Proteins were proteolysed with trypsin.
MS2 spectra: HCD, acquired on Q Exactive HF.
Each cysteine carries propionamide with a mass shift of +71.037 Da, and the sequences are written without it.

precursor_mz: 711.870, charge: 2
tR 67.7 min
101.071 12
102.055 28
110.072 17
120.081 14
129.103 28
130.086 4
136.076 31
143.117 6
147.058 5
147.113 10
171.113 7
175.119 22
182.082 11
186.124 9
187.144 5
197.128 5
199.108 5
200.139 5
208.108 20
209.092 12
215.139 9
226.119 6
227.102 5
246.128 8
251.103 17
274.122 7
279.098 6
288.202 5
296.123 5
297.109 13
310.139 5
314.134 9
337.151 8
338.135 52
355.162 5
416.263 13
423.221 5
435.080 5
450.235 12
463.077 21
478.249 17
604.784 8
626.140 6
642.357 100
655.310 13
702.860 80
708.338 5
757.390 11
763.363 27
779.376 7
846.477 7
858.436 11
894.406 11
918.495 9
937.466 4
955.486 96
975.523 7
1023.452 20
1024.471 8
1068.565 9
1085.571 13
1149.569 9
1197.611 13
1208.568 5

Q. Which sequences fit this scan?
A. QPELPTDPEGALR
Chance of being right: 0.99

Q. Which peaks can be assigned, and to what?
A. 642.36 (y6); 955.49 (y9); 702.86 (p-H2O 2+); 338.14 (b3-NH3); 102.06 (imm. E); 763.36 (b7-H2O); 175.12 (y1); 208.11 (b2-H2O); 478.25 (y9 2+); 416.26 (y4); 1197.61 (y11); 209.09 (b2-NH3); 101.07 (a1); 450.24 (b4-H2O); 757.39 (y7); 858.44 (y8); 314.13 (internal-PTD); 1068.57 (y10); 337.15 (b3-H2O); 171.11 (internal-PT-CO); 226.12 (b2); 199.11 (internal-PT); 288.20 (y2); 355.16 (b3); 296.12 (internal-PTD-H2O); 227.10 (internal-PE); 937.47 (y9-H2O)

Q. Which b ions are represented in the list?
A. b2 and b3.

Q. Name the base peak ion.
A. The ion y6 gives the peak at m/z 642.357; it corresponds to the last 6 residues (PEGALR), charge 1+.

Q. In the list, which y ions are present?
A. y1, y2, y4, y6, y7, y8, y9, y10 and y11.

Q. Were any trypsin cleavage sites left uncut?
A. No.